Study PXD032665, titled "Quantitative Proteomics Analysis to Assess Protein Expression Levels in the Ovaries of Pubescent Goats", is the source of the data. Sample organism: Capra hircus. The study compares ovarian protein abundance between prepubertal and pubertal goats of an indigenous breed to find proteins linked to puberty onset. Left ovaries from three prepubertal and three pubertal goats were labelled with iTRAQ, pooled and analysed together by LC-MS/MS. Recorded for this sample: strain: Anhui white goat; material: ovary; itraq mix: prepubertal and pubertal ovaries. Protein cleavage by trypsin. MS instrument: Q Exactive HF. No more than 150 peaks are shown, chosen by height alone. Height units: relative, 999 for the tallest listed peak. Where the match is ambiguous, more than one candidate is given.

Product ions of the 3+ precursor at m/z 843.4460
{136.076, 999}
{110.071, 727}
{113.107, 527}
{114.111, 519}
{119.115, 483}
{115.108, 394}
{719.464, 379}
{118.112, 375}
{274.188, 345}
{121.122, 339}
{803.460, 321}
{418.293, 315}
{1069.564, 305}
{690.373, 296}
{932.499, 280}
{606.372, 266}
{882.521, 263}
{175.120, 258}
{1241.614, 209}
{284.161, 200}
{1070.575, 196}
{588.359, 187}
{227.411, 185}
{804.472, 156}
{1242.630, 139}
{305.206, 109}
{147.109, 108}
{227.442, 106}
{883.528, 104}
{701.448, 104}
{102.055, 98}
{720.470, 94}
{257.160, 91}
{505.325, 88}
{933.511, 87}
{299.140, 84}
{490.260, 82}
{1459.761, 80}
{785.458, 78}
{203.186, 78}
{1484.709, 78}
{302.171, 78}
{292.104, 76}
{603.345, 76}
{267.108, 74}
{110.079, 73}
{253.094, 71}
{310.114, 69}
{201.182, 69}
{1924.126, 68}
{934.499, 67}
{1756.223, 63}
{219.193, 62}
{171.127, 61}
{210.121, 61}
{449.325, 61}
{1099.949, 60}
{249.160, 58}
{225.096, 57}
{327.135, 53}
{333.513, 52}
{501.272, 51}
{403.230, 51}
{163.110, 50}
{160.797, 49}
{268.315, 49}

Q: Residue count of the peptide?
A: Length: 19 residues.

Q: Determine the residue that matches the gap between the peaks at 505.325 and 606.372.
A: Here the gap is 101.047, a match for threonine (T) with its residue mass of 101.048.

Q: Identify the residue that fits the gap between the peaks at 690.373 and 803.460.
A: With a residue mass of 113.084, leucine or isoleucine (L/I) matches the gap of 113.087.

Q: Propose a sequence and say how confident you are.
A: (itraq8)-ISTLYYELGDHELSLSEVR (prob. 0.99)

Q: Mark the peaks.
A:
imm(E): 102.055
imm(H): 110.071
reporter: 113.107
reporter: 114.111
reporter: 115.108
reporter: 118.112
reporter: 119.115
reporter: 121.122
imm(Y): 136.076
y1: 175.120
internal DH-CO: 225.096
internal DH: 253.094
y2-NH3: 257.160
internal HE: 267.108
y2: 274.188
internal YY-CO: 299.140
y5 2+: 302.171
internal GDH: 310.114
internal YY: 327.135
y3: 403.230
b1: 418.293
y4: 490.260
b2: 505.325
b3-H2O: 588.359
y5: 603.345
b3: 606.372
y6: 690.373
b4-H2O: 701.448
b4: 719.464
b4 isotope: 720.470
y7-H2O: 785.458
y7: 803.460
b5: 882.521
b5 isotope: 883.528
y8: 932.499
y9: 1069.564
y9 isotope: 1070.575
y11: 1241.614
b10: 1459.761

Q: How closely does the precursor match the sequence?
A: Error +1.9 ppm vs. calculated m/z 843.4444.

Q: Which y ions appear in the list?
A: y1, y2, y3, y4, y5, y6, y7, y8, y9 and y11.